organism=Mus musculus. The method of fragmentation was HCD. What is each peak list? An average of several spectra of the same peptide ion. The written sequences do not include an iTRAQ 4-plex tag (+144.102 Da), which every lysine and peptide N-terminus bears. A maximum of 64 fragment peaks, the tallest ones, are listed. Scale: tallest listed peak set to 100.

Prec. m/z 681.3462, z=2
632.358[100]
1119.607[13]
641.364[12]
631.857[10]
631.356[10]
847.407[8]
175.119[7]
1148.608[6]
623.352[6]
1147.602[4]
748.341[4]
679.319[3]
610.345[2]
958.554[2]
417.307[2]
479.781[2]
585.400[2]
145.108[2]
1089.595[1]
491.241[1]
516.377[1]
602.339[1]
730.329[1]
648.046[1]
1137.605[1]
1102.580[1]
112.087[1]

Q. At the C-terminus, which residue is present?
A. Arginine, symbol R.

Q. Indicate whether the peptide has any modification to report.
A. Yes. The peptide carries the following: phosphorylation on S3.

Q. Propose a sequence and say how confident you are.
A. KVS[+79.9663]TSGQMR (0.95)

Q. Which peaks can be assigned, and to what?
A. y(1) +R 175.119, y(4) +GQM 491.241, y(6) +TS 679.319, b(1) +K 417.307, b(2) +V 516.377, y(7)-98 748.341, y(8)-98 847.407, b(3)-98 585.400, b(7)-98 958.554, b(7)-98(2+) 479.781, b(8)-98 1089.595, parent-98(2+) 632.358, R-17 immonium 112.087, intact tag 145.108

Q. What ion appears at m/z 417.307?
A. The identity of the m/z 417.307 peak is b(1): the first residue (K), charge 1+.

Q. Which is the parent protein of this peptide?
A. Diacylglycerol kinase eta (Dgkh, D3YXJ0), residues 51 to 59.

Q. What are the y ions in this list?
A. y1, y4 and y6.

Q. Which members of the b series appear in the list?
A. b1 and b2.